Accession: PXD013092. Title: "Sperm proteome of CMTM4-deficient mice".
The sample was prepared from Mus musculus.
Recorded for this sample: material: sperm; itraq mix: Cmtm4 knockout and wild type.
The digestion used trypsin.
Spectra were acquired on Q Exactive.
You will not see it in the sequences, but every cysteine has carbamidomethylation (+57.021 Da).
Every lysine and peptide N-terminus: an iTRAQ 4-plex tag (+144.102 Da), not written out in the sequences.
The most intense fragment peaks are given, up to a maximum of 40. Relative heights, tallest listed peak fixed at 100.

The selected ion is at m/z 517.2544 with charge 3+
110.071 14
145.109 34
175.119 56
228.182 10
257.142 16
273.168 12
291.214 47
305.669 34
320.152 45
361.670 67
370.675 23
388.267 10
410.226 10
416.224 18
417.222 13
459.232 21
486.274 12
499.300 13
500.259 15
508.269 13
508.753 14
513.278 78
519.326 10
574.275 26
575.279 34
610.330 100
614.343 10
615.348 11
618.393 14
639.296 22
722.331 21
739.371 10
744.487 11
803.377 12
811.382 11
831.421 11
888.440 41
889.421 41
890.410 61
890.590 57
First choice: QHGGDTAEPPSGPR
Confidence: 99%
Precursor error: +0.7 ppm
Backbone bonds with an ion: 9 of 13
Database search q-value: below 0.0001
Explained peaks: 610.33 (y6); 513.28 (y5); 361.67 (b6-H2O²⁺); 175.12 (y1); 320.15 (b5²⁺); 305.67 (y6²⁺); 145.11 (cleaved tag); 370.68 (b6²⁺); 639.30 (b5); 722.33 (b6-H2O); 416.22 (y4); 257.14 (y5²⁺); 110.07 (imm. H); 273.17 (b1); 811.38 (b7); 739.37 (y7); 410.23 (b2)